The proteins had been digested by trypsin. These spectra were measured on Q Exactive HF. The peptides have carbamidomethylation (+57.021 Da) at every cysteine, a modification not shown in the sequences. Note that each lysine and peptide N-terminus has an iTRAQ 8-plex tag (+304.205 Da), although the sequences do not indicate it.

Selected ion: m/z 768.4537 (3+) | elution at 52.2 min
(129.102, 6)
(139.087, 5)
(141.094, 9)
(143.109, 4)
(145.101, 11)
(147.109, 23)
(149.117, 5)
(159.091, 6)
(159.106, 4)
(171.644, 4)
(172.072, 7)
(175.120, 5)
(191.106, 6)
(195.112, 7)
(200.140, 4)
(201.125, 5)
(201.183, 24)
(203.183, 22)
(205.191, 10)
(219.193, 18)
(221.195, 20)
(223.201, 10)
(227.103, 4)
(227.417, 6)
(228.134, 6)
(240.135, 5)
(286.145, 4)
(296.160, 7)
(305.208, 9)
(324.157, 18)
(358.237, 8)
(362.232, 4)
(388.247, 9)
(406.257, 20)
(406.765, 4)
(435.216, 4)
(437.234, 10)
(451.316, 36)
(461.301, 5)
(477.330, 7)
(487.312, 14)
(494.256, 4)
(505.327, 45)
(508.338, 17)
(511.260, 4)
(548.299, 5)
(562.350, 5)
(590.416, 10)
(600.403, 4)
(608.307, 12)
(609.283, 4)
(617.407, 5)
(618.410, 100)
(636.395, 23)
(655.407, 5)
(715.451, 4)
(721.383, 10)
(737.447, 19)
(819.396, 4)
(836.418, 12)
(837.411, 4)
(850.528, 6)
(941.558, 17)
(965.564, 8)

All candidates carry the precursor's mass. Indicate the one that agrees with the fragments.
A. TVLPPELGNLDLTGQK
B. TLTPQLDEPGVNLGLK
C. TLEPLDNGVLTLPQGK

Choice A, TVLPPELGNLDLTGQK. Matches among the b and y ions: 9 for A, 2 for B and 4 for C.

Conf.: 99%
Peaks accounted for:
ion	m/z
int. GN	172.07
int. PP	195.11
int. NL-CO	200.14
int. PE	227.10
int. NL	228.13
int. PPE	324.16
b1	406.26
y1	451.32
a2	477.33
b2-H2O	487.31
int. PPELG	494.26
b2	505.33
y2-NH3	562.35
a3	590.42
b3-H2O	600.40
int. PPELGN	608.31
b3	618.41
y3	636.40
y4	737.45
y5	850.53
b6	941.56
y6	965.56